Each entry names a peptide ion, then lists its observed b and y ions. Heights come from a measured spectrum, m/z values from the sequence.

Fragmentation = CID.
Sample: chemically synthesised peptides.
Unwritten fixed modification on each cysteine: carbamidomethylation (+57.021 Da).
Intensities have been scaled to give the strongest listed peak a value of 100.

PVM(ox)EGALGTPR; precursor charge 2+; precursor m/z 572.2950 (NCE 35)
moz 175.119; int 9; assignment y1
moz 197.128; int 18; assignment b2
moz 272.166; int 33; assignment y5 2+
moz 272.172; int 33; assignment y2
moz 336.195; int 1; assignment y7 2+
moz 344.164; int 33; assignment b3
moz 373.219; int 21; assignment y3
moz 400.717; int 1; assignment y8 2+
moz 430.241; int 96; assignment y4
moz 473.206; int 26; assignment b4
moz 474.234; int 27; assignment y9 2+
moz 523.769; int 17; assignment y10 2+
moz 530.228; int 15; assignment b5
moz 543.325; int 48; assignment y5
moz 601.265; int 23; assignment b6
moz 614.362; int 22; assignment y6
moz 671.383; int 60; assignment y7
moz 714.349; int 42; assignment b7
moz 771.371; int 11; assignment b8
moz 800.426; int 59; assignment y8
moz 872.418; int 15; assignment b9
moz 947.461; int 100; assignment y9
moz 969.471; int 8; assignment b10
moz 1046.530; int 6; assignment y10

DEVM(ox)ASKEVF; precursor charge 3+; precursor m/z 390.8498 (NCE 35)
moz 166.086; int 13; assignment y1
moz 245.077; int 25; assignment b2
moz 265.155; int 2; assignment y2
moz 305.166; int 1; assignment y5 2+
moz 340.684; int 3; assignment y6 2+
moz 344.145; int 3; assignment b3
moz 394.197; int 1; assignment y3
moz 453.697; int 3; assignment b8 2+
moz 463.736; int 100; assignment y8 2+
moz 491.181; int 1; assignment b4
moz 503.232; int 21; assignment b9 2+
moz 522.292; int 8; assignment y4
moz 528.258; int 8; assignment y9 2+
moz 562.218; int 1; assignment b5
moz 609.324; int 1; assignment y5
moz 649.250; int 1; assignment b6
moz 680.361; int 1; assignment y6
moz 777.345; int 1; assignment b7
moz 827.397; int 1; assignment y7
moz 906.387; int 1; assignment b8

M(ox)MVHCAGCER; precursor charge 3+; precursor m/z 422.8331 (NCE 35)
moz 175.119; int 16; assignment y1
moz 258.109; int 7; assignment b4 2+
moz 261.110; int 7; assignment y4 2+
moz 279.083; int 6; assignment b2
moz 296.629; int 8; assignment y5 2+
moz 304.162; int 9; assignment y2
moz 338.124; int 8; assignment b5 2+
moz 373.643; int 20; assignment b6 2+
moz 376.644; int 31; assignment y6 2+
moz 378.152; int 24; assignment b3
moz 445.174; int 30; assignment y7 2+
moz 464.192; int 11; assignment y3
moz 494.708; int 100; assignment y8 2+
moz 515.211; int 29; assignment b4
moz 521.214; int 34; assignment y4
moz 546.690; int 18; assignment b9 2+
moz 592.251; int 8; assignment y5
moz 675.241; int 4; assignment b5
moz 752.281; int 5; assignment y6
moz 803.300; int 1; assignment b7

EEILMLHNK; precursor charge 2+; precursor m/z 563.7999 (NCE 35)
moz 256.153; int 1; assignment y4 2+
moz 259.092; int 28; assignment b2
moz 261.156; int 37; assignment y2
moz 321.673; int 1; assignment y5 2+
moz 372.177; int 23; assignment b3
moz 378.215; int 10; assignment y6 2+
moz 398.215; int 46; assignment y3
moz 433.726; int 1; assignment b7 2+
moz 434.757; int 53; assignment y7 2+
moz 485.261; int 12; assignment b4
moz 490.747; int 7; assignment b8 2+
moz 499.279; int 10; assignment y8 2+
moz 511.299; int 77; assignment y4
moz 616.301; int 10; assignment b5
moz 642.339; int 100; assignment y5
moz 729.385; int 9; assignment b6
moz 755.423; int 94; assignment y6
moz 866.444; int 35; assignment b7
moz 868.507; int 54; assignment y7
moz 980.487; int 14; assignment b8
moz 997.550; int 1; assignment y8